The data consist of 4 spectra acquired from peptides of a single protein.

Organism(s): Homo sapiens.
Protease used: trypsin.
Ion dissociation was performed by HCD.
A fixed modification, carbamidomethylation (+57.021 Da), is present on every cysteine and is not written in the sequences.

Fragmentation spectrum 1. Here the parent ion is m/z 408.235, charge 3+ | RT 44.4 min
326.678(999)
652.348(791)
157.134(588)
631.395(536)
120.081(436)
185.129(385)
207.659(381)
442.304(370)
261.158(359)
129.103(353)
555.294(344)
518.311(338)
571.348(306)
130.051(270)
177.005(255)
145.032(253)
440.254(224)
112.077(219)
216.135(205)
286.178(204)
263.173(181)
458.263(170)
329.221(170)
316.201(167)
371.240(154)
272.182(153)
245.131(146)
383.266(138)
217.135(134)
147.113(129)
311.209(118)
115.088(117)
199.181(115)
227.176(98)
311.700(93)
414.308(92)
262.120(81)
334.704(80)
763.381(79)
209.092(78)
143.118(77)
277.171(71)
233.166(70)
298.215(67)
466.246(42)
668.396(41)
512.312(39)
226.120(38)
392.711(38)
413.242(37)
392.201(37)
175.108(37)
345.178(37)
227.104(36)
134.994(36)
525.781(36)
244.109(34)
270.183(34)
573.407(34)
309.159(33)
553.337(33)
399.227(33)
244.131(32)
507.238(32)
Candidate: SKLIEPFFNK
Certainty: almost certain
Assignments:
120.081  Imm-F
129.103  y1-H2O
147.113  y1
199.181  int LI-CO
209.092  int EP-H2O
216.135  b2
217.135  int PF-CO
227.104  int EP
227.176  int LI
244.131  y2-NH3
245.131  int PF
261.158  y2
262.120  int FN
277.171  b5-H2O^2
286.178  b5^2
311.209  b3-H2O
326.678  y5^2
329.221  b3
334.704  b6^2
392.201  int PFF
414.308  a4
442.304  b4
553.337  b5-H2O
555.294  y4
571.348  b5
652.348  y5
668.396  b6
763.381  y6-H2O

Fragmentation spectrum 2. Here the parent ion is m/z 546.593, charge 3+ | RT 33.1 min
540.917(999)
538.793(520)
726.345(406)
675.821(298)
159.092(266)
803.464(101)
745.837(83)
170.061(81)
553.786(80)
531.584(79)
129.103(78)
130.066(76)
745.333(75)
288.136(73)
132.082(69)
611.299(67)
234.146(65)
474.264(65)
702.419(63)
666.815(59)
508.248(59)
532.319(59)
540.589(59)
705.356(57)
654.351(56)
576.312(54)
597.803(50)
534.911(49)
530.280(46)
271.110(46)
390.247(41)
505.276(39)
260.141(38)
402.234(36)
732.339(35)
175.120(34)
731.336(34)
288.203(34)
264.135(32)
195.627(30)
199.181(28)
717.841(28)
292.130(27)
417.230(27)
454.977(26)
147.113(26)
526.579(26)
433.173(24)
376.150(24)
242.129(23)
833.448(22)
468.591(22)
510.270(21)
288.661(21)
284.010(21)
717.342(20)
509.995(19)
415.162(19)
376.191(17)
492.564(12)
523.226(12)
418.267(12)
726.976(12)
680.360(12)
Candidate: WTEDSWKEADSKR
Certainty: almost certain
Assignments:
159.092  Imm-W
175.120  y1
195.627  y3^2
260.141  a2
288.136  b2
288.661  y5^2
390.247  y3
417.230  y7^2
505.276  y4
510.270  y8^2
540.589  precursor-H2O^3
540.917  precursor-NH3^3
553.786  y9^2
576.312  y5
611.299  y10^2
666.815  y11-H2O^2
675.821  y11^2
705.356  y6
717.342  y12-H2O^2
717.841  y12-H2O^2 M+1
726.345  y12^2
833.448  y7

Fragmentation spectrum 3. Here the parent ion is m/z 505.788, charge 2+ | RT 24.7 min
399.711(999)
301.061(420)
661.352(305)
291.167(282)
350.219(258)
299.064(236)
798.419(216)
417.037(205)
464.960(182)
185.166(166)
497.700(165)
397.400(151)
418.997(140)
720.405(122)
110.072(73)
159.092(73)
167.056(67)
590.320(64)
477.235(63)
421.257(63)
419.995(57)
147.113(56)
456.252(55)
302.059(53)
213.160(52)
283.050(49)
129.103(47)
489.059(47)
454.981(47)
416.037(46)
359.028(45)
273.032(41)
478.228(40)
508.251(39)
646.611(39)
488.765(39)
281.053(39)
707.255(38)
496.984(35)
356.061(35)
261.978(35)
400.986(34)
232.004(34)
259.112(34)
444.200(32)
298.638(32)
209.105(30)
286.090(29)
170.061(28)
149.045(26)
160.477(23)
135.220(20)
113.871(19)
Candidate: VIHAIAN(+0.98)SGK
Certainty: almost certain
Assignments:
110.072  Imm-H
129.103  y1-H2O
147.113  y1
185.166  a2
209.105  int HA
213.160  b2
291.167  y3
350.219  b3
399.711  y8^2
421.257  b4
456.252  y9^2
477.235  y5
590.320  y6
661.352  y7
720.405  b7
798.419  y8

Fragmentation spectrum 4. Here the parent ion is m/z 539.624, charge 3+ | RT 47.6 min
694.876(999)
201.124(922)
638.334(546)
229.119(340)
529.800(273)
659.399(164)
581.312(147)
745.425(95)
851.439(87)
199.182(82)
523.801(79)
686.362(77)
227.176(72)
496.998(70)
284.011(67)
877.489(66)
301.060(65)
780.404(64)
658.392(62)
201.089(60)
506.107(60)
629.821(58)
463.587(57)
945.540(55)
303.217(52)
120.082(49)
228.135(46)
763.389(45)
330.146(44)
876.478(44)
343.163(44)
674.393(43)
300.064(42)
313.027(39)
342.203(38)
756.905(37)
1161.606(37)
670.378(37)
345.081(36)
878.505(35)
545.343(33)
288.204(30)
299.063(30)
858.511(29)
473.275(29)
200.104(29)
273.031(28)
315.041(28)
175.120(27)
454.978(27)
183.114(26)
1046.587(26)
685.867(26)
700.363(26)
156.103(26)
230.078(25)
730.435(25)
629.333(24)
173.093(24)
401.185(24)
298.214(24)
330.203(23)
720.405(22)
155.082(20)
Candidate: DIINN(+0.98)TSLAELEKR
Certainty: almost certain
Assignments:
173.093  int AE-CO
175.120  y1
199.182  int II-CO
201.089  int AE
201.124  a2
227.176  int II
228.135  int IN
229.119  b2
230.078  int NN(+0.98)
303.217  y2
342.203  b3
343.163  int INN(+0.98)
463.587  y12^3
473.275  y8^2
523.801  y9^2
545.343  y4
581.312  y10^2
629.333  y11-H2O^2
629.821  y11-NH3^2
638.334  y11^2
674.393  y5
685.867  y12-H2O^2
686.362  y12-NH3^2
694.876  y12^2
745.425  y6
858.511  y7
945.540  y8
1046.587  y9
1161.606  y10

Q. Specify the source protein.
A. Poly(A)-specific ribonuclease PARN (PARN, O95453).

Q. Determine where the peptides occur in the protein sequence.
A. VIHAIANSGK (273-282), DIINNTSLAELEKR (336-349), SKLIEPFFNK (412-421), WTEDSWKEADSKR (526-538).

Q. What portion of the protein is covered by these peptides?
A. Residue count: 47 covered of 639 total (7%).